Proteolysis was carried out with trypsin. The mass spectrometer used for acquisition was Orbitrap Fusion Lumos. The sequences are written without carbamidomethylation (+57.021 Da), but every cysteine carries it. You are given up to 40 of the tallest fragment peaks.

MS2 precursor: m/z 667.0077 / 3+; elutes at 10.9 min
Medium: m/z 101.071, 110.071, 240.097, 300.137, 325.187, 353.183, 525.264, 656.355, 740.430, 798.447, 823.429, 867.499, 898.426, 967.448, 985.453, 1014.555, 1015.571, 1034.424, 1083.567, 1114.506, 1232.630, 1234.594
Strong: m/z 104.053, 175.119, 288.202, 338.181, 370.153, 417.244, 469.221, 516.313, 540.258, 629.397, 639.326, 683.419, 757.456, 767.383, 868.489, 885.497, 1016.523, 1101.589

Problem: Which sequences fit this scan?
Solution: MTHVAVQMSEQQLVELR (99%)

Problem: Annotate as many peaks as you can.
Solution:
101.071  imm. Q
104.053  imm. M
110.071  imm. H
175.119  y1
288.202  y2
338.181  internal THV
370.153  b3
417.244  y3
469.221  b4
516.313  y4
540.258  b5
629.397  y5
639.326  b6
740.430  y6-NH3
757.456  y6
767.383  b7
867.499  y7-H2O
868.489  y7-NH3
898.426  b8
967.448  b9-H2O
985.453  b9
1014.555  y8
1101.589  y9
1114.506  b10
1232.630  y10

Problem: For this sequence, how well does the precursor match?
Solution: The calculated m/z equals 667.0082; accordingly, the error equals -0.7 ppm.